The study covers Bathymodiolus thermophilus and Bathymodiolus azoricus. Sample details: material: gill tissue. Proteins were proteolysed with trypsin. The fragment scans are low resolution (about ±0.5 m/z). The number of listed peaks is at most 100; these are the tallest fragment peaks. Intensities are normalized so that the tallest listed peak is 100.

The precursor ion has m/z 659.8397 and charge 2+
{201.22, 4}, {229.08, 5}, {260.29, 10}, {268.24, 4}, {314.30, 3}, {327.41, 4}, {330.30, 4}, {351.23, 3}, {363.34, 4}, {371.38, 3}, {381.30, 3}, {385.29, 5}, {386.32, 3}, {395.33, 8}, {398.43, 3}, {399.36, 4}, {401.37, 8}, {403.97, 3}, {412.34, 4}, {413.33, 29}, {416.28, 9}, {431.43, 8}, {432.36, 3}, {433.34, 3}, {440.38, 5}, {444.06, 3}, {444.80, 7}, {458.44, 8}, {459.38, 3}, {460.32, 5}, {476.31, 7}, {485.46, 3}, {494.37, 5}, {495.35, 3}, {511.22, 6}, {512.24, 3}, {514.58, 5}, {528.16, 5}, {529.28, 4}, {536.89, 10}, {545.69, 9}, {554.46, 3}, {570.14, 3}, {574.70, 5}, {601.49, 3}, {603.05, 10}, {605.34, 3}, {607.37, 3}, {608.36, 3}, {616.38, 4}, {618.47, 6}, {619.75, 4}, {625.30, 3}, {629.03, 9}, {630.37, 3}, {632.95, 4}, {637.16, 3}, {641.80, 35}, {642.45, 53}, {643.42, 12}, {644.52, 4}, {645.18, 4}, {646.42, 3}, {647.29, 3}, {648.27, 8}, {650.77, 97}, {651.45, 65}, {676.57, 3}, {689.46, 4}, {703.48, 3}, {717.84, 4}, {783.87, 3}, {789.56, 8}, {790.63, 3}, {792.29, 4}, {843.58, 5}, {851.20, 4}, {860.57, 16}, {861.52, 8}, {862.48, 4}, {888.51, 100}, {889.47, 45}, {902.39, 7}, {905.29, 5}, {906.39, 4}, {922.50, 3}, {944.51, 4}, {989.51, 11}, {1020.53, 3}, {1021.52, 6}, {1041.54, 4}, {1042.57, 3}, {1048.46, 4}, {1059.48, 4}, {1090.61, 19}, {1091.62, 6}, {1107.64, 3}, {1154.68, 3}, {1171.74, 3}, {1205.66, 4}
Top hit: IDTTPDTVTDLK [99%]
Elemental formula: C56H95N13O23; Calculated monoisotopic mass: 1317.6664 Da; Precursor error: -1.2 ppm; Bonds covered: 7 of 11; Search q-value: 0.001; Measured neutral mass: 1317.665 Da; Order taken from the database: P5-V8, L11-K12
Fragment annotation: {"201.22": "a2+", "229.08": "b2+", "260.29": "y2+", "330.30": "b3+", "413.33": "b4-H2O+", "431.43": "b4+", "432.36": "b4+ iso1", "476.31": "y4+", "536.89": "y10-H2O++", "545.69": "y10++", "625.30": "b6-H2O+", "650.77": "precursor-H2O++", "843.58": "b8+", "888.51": "y8+", "889.47": "y8+ iso1", "944.51": "b9+", "989.51": "y9+", "1041.54": "b10-H2O+", "1042.57": "b10-H2O+ iso1", "1059.48": "b10+", "1090.61": "y10+", "1091.62": "y10+ iso1", "1154.68": "b11-H2O+", "1205.66": "y11+"}